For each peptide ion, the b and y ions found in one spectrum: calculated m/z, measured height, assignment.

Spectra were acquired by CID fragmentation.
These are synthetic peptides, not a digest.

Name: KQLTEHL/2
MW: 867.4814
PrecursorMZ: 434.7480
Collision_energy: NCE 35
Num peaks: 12
132.102 2 y1
257.161 3 b2
269.161 12 y2
369.201 100 b6²⁺
370.245 9 b3
398.203 5 y3
471.293 2 b4
499.251 14 y4
600.335 16 b5
612.335 31 y5
737.394 12 b6
740.394 43 y6

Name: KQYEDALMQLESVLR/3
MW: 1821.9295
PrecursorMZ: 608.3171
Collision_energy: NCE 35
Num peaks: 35
175.119 6 y1
257.161 2 b2
288.203 31 y2
302.177 2 y5²⁺
358.719 17 y6²⁺
368.169 3 b6²⁺
387.271 31 y3
420.224 3 b3
422.748 25 y7²⁺
424.711 13 b7²⁺
474.303 75 y4
488.268 44 y8²⁺
490.231 53 b8²⁺
544.810 9 y9²⁺
549.267 7 b4
554.261 88 b9²⁺
580.329 6 y10²⁺
603.346 100 y5
637.842 1 y11²⁺
664.294 5 b5
675.324 83 b11²⁺
702.364 3 y12²⁺
716.430 66 y6
718.840 55 b12²⁺
735.331 19 b6
768.374 41 b13²⁺
783.895 3 y13²⁺
824.916 56 b14²⁺
844.489 48 y7
847.925 3 y14²⁺
848.415 73 b7
975.529 12 y8
979.455 23 b8
1107.514 14 b9
1220.598 2 b10

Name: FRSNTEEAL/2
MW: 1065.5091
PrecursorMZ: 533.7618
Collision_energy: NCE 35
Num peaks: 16
203.139 18 y2
303.653 3 b5²⁺
304.177 6 b2
332.182 4 y3
368.175 4 b6²⁺
432.696 14 b7²⁺
460.228 10 y8²⁺
461.224 5 y4
468.215 100 b8²⁺
505.252 8 b4
562.272 3 y5
606.299 5 b5
735.342 17 b6
763.347 3 y7
864.385 54 b7
935.422 31 b8

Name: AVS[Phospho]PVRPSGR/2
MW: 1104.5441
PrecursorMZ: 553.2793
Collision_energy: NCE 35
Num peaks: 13
175.119 2 y1
286.667 1 y5²⁺
336.201 2 y6²⁺
338.111 2 b3
384.727 100 y7²⁺
416.225 44 y4
468.227 10 y8²⁺
517.761 4 y9²⁺
534.232 5 b5
572.326 6 y5
690.333 25 b6
768.448 3 y7
931.440 1 b9

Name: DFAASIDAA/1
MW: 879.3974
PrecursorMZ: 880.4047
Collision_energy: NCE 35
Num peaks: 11
334.140 2 b3
389.203 2 y4
405.177 6 b4
476.235 7 y5
492.209 10 b5
547.272 9 y6
605.293 23 b6
618.309 5 y7
720.320 29 b7
765.378 2 y8
791.357 100 b8

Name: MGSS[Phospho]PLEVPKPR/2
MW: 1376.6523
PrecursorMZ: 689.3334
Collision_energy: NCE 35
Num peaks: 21
272.172 10 y2
276.101 4 b3
400.267 3 y3
443.100 2 b4
468.287 10 y8²⁺
497.319 73 y4
540.152 2 b5
551.786 1 y9²⁺
595.302 100 y10²⁺
596.388 99 y5
602.278 3 b11²⁺
623.813 5 y11²⁺
653.236 8 b6
725.430 7 y6
782.279 6 b7
838.515 3 y7
881.347 5 b8
935.567 18 y8
978.400 2 b9
1106.495 4 b10
1203.548 1 b11